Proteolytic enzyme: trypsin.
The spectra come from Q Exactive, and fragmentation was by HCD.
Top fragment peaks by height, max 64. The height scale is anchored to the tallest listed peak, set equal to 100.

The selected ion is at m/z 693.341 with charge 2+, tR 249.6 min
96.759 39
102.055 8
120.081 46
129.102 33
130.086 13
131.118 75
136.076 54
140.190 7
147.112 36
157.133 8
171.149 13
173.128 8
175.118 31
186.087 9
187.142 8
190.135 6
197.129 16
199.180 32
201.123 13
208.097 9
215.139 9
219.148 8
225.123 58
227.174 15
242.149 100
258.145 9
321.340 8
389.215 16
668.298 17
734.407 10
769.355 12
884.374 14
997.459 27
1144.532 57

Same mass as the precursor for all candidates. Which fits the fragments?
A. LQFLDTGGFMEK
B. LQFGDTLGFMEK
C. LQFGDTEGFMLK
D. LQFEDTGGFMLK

Option: A; peptide: LQFLDTGGFMEK.

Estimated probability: 0.99
Ion assignments: 102.055 imm. E | 120.081 imm. F | 129.102 y1-H2O | 130.086 y1-NH3 | 147.112 y1 | 225.123 b2-NH3 | 242.149 b2 | 258.145 y2-H2O | 389.215 b3 | 668.298 y6 | 769.355 y7 | 884.374 y8 | 997.459 y9 | 1144.532 y10